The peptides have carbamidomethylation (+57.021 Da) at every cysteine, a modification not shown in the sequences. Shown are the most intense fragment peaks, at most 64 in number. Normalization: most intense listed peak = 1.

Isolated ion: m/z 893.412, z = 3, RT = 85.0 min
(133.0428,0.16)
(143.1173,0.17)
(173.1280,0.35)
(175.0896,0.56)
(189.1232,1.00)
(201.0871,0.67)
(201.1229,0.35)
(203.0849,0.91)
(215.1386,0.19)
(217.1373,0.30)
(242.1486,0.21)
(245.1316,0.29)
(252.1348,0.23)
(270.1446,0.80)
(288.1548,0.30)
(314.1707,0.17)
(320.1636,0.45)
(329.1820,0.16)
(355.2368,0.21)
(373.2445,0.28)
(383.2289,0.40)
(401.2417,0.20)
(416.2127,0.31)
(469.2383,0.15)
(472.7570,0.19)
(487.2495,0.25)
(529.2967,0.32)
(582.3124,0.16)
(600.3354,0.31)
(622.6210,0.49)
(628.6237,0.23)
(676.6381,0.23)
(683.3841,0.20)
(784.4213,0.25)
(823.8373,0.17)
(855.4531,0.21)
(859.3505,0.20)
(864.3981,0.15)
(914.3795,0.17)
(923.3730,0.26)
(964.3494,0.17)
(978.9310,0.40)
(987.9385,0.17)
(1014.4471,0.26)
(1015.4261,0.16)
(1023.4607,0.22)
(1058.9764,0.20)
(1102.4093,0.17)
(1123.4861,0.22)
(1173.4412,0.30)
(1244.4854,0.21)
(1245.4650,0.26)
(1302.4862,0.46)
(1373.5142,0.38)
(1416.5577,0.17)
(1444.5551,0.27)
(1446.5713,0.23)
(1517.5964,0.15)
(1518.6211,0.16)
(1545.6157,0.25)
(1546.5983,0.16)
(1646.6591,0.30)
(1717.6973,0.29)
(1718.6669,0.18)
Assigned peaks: imm(C(cam)) at 133.0428; a2 at 173.1280; y2 at 189.1232; b2 at 201.1229; b3-18 at 270.1446; b3 at 288.1548; internal AEI at 314.1707; y3 at 320.1636; internal SIQ at 329.1820; a4 at 373.2445; b4-18 at 383.2289; b4 at 401.2417; internal SSIQ at 416.2127; b5 at 529.2967; b6 at 600.3354; b8-18 at 784.4213; b9-18 at 855.4531; b18^2 at 864.3981; b20-18^2 at 978.9310; b20^2 at 987.9385; b21-18^2 at 1014.4471; b21^2 at 1023.4607; b22^2 at 1058.9764; b23^2 at 1123.4861
Shortlist:
- ISSIQATTAAGSGHPTSCCSAAEIMAV [0.90]
Elemental formula: C108H180N32O41S3 | Calculated mass: 2677.2146 Da | Matched intensity: 42% | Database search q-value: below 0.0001 | Species: Homo sapiens | Neutral mass: 2677.214 Da | Residues whose order the peaks leave open: I1-S2, T7-C18, C19-S20, A26-V27

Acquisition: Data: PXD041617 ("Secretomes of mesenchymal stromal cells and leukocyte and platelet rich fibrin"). The specimen is from Homo sapiens. Sample details: material: L-PRF conditioned medium; extract: conditioned medium, 3 kDa ultrafiltration. Peptides were produced with trypsin as the protease. Instrument: LTQ Orbitrap Elite; fragmentation: HCD.